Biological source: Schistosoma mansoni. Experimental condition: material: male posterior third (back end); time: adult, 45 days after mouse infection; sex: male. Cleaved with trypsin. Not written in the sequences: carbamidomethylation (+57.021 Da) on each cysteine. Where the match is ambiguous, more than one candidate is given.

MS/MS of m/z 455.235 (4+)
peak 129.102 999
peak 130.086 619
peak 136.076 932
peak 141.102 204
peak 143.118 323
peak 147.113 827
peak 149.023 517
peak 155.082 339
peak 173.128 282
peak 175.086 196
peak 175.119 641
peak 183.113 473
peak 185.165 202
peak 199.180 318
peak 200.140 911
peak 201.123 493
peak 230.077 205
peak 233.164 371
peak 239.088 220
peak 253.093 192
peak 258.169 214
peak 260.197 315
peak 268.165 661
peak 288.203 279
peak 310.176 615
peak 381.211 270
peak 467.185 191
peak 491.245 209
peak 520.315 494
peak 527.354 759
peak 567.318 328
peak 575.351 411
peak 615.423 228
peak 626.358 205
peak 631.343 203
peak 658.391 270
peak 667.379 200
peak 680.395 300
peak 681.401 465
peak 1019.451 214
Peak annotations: 147.113 y_1 +K, 260.197 y_2 +L, 527.354 y_5 +PGL, 658.391 y_6 +M, 129.102 y_1-H2O, 130.086 y_1-NH3, 200.140 a_2, 268.165 internal PGL, 467.185 internal HDVD
Peptide: LNDIHDVDTHMPGLLK
Estimated confidence: 90%
Mods: none | Matched intensity: 34% | Cleavages seen: 4 of 15 | Source protein: Inorganic pyrophosphatase (A0A3Q0KVG2) | Location: 186-201 | Organism: Schistosoma mansoni | Measured neutral mass: 1816.911 Da | Order taken from the database: L1-H10, P12-L14